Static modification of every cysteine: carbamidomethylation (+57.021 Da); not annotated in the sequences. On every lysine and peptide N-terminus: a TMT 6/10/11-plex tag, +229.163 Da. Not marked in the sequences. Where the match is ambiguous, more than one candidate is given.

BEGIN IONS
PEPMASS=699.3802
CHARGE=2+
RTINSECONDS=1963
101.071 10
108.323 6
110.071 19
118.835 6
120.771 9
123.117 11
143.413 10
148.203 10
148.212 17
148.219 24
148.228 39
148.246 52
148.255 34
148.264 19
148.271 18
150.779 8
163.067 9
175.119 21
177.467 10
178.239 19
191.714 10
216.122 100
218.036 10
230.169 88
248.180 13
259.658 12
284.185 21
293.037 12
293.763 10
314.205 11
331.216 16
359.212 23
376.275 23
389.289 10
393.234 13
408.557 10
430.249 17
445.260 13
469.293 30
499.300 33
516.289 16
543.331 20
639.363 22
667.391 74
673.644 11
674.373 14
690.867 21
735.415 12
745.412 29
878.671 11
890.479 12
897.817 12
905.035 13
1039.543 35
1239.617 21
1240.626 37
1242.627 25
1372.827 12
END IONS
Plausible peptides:
* EALMAHGLGNR, probability 0.99
Share of listed intensity explained: 26%; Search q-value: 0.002; Species: Felis catus; Neutral mass: 1396.746 Da; Residues whose order the peaks leave open: G7-N10
Matched peaks: imm. H 110.071, y1 175.119, whole tag 230.169, a1 331.216, b1 359.212, b2 430.249, y5 516.289, b3 543.331, b4 674.373, precursor-17^2 690.867, b5 745.412, y10 1039.543

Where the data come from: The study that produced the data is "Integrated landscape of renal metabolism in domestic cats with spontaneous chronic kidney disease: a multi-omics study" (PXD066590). Organism: Felis catus. Sample conditions: material: kidney cortex. Peptides were produced with trypsin as the protease. The mass spectrometer was Orbitrap Fusion Lumos.